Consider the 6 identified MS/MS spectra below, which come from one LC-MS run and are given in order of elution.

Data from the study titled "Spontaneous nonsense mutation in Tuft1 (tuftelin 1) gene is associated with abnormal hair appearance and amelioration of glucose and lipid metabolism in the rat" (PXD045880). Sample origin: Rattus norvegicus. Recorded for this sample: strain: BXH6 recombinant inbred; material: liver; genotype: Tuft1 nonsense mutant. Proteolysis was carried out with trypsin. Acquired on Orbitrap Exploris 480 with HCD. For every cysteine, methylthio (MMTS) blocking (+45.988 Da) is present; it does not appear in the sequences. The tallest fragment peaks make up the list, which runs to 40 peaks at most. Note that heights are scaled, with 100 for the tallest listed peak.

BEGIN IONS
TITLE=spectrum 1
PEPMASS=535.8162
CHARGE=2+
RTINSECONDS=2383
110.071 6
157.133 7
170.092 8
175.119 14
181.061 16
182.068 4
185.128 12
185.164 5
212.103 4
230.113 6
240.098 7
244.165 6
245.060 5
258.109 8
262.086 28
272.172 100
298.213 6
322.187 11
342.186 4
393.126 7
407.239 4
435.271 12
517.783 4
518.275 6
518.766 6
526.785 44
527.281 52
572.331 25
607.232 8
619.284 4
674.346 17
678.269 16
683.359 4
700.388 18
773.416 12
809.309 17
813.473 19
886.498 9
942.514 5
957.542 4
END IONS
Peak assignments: 244.165 is y2; 674.346 is y6; 773.416 is y7; 886.498 is y8; 957.542 is y9; 185.128 is b2; 298.213 is b3; 157.133 is a2
Peptide call: LALVSNTQPK (confidence 0.90)
Likely also present: QEIQHLFR (2+, m/z 535.79): 175.119 is y1; 258.109 is b2; 322.187 is y2; 435.271 is y3; 572.331 is y4; 700.388 is y5; 813.473 is y6; 942.514 is y7

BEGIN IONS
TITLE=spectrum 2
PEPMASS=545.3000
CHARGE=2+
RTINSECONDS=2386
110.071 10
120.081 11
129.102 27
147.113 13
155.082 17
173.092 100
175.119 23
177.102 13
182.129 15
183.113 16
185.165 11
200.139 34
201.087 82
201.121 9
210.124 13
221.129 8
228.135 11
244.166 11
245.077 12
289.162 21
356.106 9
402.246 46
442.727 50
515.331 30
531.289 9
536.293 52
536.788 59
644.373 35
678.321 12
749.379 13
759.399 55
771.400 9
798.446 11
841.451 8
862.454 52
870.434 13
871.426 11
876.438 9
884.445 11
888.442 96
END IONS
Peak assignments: 147.113 is y1; 749.379 is y6; 862.454 is y7; 228.135 is b2; 129.102 is y1-H2O; 210.124 is b2-H2O; 200.139 is a2; 536.293 is p-H2O++; 536.788 is p-NH3++
Peptide call: QVLIRPCSK (confidence 0.90)

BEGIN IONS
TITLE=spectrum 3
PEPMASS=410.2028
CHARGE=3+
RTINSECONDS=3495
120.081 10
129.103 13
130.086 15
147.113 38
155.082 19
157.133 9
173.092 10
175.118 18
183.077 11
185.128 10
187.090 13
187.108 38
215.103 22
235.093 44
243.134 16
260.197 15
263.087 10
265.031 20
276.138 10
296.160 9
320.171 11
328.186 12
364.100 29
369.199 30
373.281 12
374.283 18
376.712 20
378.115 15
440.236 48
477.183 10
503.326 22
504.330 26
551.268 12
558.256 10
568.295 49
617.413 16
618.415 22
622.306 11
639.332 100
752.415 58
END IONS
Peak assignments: 175.118 is y1; 369.199 is y3; 440.236 is y4; 568.295 is y5; 639.332 is y6; 320.171 is y6++; 752.415 is y7; 376.712 is y7++; 558.256 is y10++; 263.087 is b2; 378.115 is b3; 477.183 is b4; 551.268 is y5-NH3; 276.138 is y5-NH3++; 622.306 is y6-NH3; 235.093 is a2; 157.133 is internal-LA-CO; 185.128 is internal-LA; 187.108 is internal-DV-CO; 215.103 is internal-DV; 265.031 is internal-CD; 328.186 is internal-DVL; 364.100 is internal-CDV
Peptide call: LCDVLAQAGHR (confidence 0.99)

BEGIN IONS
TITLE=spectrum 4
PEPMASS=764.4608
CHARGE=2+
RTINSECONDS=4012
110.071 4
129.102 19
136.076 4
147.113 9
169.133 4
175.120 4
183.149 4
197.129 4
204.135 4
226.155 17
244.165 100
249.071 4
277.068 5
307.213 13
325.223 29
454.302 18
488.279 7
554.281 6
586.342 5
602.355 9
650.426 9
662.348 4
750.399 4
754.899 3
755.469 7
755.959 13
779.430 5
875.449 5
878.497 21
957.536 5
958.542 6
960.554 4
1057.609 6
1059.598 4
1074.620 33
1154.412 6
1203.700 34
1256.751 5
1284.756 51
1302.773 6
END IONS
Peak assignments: 147.113 is y1; 244.165 is y2; 454.302 is y4; 650.426 is y6; 1203.700 is y11; 602.355 is y11++; 1302.773 is y12; 226.155 is b2; 325.223 is b3; 779.430 is b7; 878.497 is b8; 488.279 is b9++; 1074.620 is b10; 586.342 is b11++; 1284.756 is b12; 129.102 is y1-H2O; 307.213 is b3-H2O; 662.348 is b6-H2O; 957.536 is b9-H2O; 169.133 is internal-PV-CO; 197.129 is internal-PV; 554.281 is internal-PEEVV; 958.542 is b9-H2O isotope
Peptide call: KPVPEEVVPVPIPK (confidence 0.99)

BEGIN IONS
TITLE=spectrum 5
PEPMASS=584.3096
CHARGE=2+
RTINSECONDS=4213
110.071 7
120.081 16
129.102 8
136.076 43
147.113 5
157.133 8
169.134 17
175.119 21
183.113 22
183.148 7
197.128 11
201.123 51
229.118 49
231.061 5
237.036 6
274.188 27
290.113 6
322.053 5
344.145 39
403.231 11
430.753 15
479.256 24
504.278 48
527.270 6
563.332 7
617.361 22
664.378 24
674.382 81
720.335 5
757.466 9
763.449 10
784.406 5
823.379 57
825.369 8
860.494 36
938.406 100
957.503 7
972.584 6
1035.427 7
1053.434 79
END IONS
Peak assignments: 175.119 is y1; 563.332 is y5; 664.378 is y6; 763.449 is y7; 860.494 is y8; 430.753 is y8++; 290.113 is b3-H2O; 120.081 is immonium F; 136.076 is immonium Y
Peptide call: GSYPVTGLAFR (confidence 0.99)
Likely also present: LDDCGLTEVR (2+, m/z 583.76): 229.118 is b2; 274.188 is y2; 344.145 is b3; 403.231 is y3; 504.278 is y4; 617.361 is y5; 674.382 is y6; 823.379 is y7; 938.406 is y8; 1053.434 is y9

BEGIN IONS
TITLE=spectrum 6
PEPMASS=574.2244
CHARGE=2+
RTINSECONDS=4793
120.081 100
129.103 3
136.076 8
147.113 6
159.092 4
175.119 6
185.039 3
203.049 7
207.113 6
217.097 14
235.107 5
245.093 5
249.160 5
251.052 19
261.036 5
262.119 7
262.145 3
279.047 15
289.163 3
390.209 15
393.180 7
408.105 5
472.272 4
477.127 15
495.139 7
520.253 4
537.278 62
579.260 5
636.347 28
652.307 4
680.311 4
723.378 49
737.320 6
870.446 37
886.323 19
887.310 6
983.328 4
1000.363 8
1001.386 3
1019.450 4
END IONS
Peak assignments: 147.113 is y1; 262.145 is y2; 393.180 is y3; 579.260 is y4; 680.311 is y5; 737.320 is y6; 886.323 is y7; 1000.363 is y8; 262.119 is b2; 129.103 is y1-H2O; 245.093 is b2-NH3; 983.328 is b8-H2O; 120.081 is immonium F; 159.092 is immonium W
Peptide call: FNCGTWMDK (confidence 0.99)
Likely also present: ECFSVFTNR (2+, m/z 574.75): 175.119 is y1; 279.047 is b2; 289.163 is y2; 390.209 is y3; 537.278 is y4; 636.347 is y5; 723.378 is y6; 870.446 is y7; 1019.450 is y8